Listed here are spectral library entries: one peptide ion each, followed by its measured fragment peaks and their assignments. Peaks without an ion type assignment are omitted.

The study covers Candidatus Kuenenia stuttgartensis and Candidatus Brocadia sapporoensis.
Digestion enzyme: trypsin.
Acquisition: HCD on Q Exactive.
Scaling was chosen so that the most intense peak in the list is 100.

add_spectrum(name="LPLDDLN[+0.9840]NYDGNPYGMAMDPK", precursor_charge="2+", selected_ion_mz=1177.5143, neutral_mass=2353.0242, moz=[129.102,130.086,136.075,147.112,183.149,211.143,226.154,229.118,230.076,233.128,244.165,261.123,318.111,318.144,324.227,326.170,344.144,359.191,439.254,441.197,449.184,490.232,520.221,526.286,536.270,554.281,561.269,639.370,651.261,667.364,669.307,692.309,749.330,782.391,896.432,1009.445,1123.490,1174.522,1180.510,1295.537,1327.578,1345.588,1458.599,1572.643], height=[18,6,3,13,23,22,16,4,2,6,100,2,2,7,3,22,5,5,6,24,3,4,5,6,4,15,9,6,2,2,10,3,8,5,2,15,2,2,4,5,2,3,2,2], annotation=["y1-18","y1-17","imm Y","y1","a2","b2","y2-18","internal-LD","internal-N[+0.9840]N","internal-PY-28","y2","internal-PY","internal-AMD","internal-PYG","b3","internal-PLD","internal-LDD","y3","b4","internal-PLDD","internal-PYGM","y4","internal-PYGMA","a5","b5-18","b5","y5","a6","internal-PYGMAM","b6","internal-PLDDLN[+0.9840]","y6","y7","b7","b8","y9","y10","b10","y11","y12","b12-18","b12","y13","y14"])
Certainty: 98%